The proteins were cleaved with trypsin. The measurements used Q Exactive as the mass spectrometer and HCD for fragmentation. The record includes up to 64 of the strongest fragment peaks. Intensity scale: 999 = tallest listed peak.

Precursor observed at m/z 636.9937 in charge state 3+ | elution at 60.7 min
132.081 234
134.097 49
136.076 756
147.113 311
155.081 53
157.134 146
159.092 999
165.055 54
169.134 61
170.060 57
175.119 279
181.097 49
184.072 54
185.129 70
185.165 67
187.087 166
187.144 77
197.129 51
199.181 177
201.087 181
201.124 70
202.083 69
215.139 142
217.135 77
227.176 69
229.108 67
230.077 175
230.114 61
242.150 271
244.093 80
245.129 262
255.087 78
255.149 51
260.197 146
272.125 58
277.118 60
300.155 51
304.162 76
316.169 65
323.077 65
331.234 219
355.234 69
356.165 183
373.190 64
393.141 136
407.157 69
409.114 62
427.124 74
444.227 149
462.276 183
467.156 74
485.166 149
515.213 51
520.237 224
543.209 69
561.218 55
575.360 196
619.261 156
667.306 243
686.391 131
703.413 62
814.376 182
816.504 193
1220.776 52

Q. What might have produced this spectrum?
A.
1) NDYQDSAWLIQLMALK (0.99)

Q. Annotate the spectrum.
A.
136.076: imm Y
147.113: y1
157.134: int. AL-CO
159.092: imm W
185.129: int. AL
199.181: int. LI-CO
202.083: a2
227.176: int. LI
230.077: b2
242.150: int. IQ
244.093: int. QD
260.197: y2
316.169: int. LMA
331.234: y3
355.234: int. LIQ
373.190: int. QLM
393.141: b3
407.157: int. DYQ
444.227: int. QLMA
462.276: y4
575.360: y5
686.391: y6-NH3
703.413: y6
816.504: y7

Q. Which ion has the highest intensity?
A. The ion imm W accounts for m/z 159.092: the immonium ion of tryptophan.

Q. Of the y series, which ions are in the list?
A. y1, y2, y3, y4, y5, y6 and y7.